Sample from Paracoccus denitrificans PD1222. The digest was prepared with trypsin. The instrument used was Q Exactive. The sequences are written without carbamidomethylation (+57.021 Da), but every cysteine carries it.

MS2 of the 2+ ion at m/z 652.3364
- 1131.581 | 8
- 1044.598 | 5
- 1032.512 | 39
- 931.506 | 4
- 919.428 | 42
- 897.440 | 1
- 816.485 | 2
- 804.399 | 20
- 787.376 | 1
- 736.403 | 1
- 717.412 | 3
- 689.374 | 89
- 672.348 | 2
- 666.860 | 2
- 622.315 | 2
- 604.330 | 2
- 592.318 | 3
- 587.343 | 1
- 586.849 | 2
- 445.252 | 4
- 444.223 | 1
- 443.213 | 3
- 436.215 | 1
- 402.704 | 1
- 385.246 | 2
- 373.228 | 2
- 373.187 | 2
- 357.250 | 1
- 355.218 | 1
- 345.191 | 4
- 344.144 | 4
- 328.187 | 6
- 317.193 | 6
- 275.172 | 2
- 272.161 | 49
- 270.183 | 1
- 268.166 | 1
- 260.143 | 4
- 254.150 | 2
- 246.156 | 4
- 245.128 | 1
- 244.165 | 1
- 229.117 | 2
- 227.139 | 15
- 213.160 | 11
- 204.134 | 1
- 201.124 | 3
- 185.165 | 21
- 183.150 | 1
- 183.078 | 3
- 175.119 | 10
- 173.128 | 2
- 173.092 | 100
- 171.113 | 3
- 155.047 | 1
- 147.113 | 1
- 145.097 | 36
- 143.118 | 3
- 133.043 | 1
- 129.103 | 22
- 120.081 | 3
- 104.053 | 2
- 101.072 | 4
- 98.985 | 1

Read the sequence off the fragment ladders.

Precursor neutral mass is 1302.658 Da (m/z 652.3364, charge state 2+).

Here is the y series, read from the C-terminus and starting from water plus a proton (19.018):
y1 175.119: +156.101 = R
y2 246.156: +71.037 = A
y3 317.193: +71.037 = A
y4 445.252: +128.059 = Q
y5 592.318: +147.066 = F
y6 689.374: +97.056 = P
y7 804.399: +115.025 = D
y8 919.428: +115.029 = D
y9 1032.512: +113.084 = L/I
y10 1131.581: +99.069 = V
What remains between the final y ion and the whole peptide (MH+)? 172.08 = tentatively A + T, order unknown

b ladder as read from the N-terminus, with a proton (1.007) as the base:
b2 173.092: +172.085 = tentatively A + T, order unknown
b3 272.161: +99.069 = V
b4 385.246: +113.085 = L/I

Partial sequence: <gap 172.085>VLDDPFQAAR. Any L could be I.

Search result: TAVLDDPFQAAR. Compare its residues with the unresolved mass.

- TA: calculated 172.085, observed 172.085
Peptide mass: 1302.657 Da (calculated).

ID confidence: 0.99
Ion assignments:
ion	m/z
immonium Q	101.072
immonium F	120.081
internal AV-CO	143.118
a2	145.097
internal AV	171.113
b2	173.092
y1	175.119
internal VL-CO	185.165
internal LD-CO	201.124
internal VL	213.160
internal LD	229.117
a3	244.165
internal PF	245.128
y2	246.156
b3-H2O	254.150
b3	272.161
y3	317.193
internal VLD	328.187
internal LDD	344.144
y6^2+	345.191
a4	357.250
internal PFQ	373.187
b4	385.246
y7^2+	402.704
internal VLDD	443.213
internal PFQA	444.223
y4	445.252
y5	592.318
y6-NH3	672.348
y6	689.374
y7-NH3	787.376
y7	804.399
y8	919.428
y9	1032.512
y10	1131.581
Probably mixed in: MKLDVITLDAGK/2 at m/z 652.37, with y1 147.113, y2 204.134, b2 260.143, y3 275.172, b3 373.228, y6 604.330, y7 717.412, y8 816.485, y9 931.506, y10 1044.598